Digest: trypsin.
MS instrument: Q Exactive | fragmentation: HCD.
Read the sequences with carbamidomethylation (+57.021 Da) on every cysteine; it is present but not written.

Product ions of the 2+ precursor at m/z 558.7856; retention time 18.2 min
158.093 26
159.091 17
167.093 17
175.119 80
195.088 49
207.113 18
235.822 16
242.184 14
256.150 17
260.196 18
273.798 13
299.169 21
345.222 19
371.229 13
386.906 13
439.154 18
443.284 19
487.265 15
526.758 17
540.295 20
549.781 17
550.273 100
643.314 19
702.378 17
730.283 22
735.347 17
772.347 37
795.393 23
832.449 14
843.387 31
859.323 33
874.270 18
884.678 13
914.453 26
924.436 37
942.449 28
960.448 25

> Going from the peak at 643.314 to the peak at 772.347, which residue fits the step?
The interval measures 129.033 and matches glutamate (E), residue mass 129.043.

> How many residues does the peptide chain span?
Length: 9 residues.

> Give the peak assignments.
175.119,y1
345.222,y3
702.378,y6
960.448,y8
643.314,b5
772.347,b6
843.387,b7
942.449,b8
158.093,y1-NH3
924.436,b8-H2O
914.453,a8
549.781,parent-H2O^2
550.273,parent-NH3^2

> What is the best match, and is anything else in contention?
REEVEEAVR
Certainty: confident

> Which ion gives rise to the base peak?
m/z 550.273 is due to parent-NH3^2, that is, the whole peptide after loss of ammonia.